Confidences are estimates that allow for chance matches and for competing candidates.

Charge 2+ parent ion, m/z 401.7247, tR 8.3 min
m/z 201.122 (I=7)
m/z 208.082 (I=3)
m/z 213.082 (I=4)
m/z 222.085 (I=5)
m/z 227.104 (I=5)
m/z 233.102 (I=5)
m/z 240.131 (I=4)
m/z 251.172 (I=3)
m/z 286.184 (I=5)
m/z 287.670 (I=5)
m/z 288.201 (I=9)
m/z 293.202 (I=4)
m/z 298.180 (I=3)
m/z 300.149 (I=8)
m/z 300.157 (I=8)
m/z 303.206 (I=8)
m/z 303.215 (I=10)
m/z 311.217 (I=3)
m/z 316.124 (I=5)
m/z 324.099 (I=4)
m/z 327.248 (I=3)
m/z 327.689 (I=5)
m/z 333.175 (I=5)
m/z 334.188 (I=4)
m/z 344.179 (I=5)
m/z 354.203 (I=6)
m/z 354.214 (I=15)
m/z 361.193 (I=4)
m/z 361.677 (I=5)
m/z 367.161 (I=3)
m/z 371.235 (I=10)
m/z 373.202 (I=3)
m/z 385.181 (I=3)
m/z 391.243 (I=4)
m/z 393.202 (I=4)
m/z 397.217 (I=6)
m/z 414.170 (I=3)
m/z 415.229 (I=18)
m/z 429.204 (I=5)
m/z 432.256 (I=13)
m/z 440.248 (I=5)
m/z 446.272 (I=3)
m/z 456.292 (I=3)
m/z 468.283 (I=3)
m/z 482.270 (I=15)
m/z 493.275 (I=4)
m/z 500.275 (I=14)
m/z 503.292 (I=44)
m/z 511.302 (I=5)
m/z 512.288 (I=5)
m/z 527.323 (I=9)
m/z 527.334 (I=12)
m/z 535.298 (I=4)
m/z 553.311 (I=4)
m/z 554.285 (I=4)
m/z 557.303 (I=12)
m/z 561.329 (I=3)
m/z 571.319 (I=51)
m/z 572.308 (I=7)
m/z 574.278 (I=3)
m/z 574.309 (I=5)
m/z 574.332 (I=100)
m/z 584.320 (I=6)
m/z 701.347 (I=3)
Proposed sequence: DLAAEKR
Match probability: 0.80
Matched peaks:
* 574.332 = y5
* 503.292 = y4
* 415.229 = y3-NH3
* 432.256 = y3
* 557.303 = y5-NH3
* 303.215 = y2
* 300.157 = b3
* 201.122 = a2
* 287.670 = y5++
* 286.184 = y2-NH3

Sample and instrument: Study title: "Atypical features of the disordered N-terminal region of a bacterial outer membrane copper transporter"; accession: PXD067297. The sample was sourced from Caulobacter vibrioides NA1000. Experimental condition: strain: NA1000; medium: PYE. For digestion, trypsin was used. Spectra were acquired on timsTOF Pro.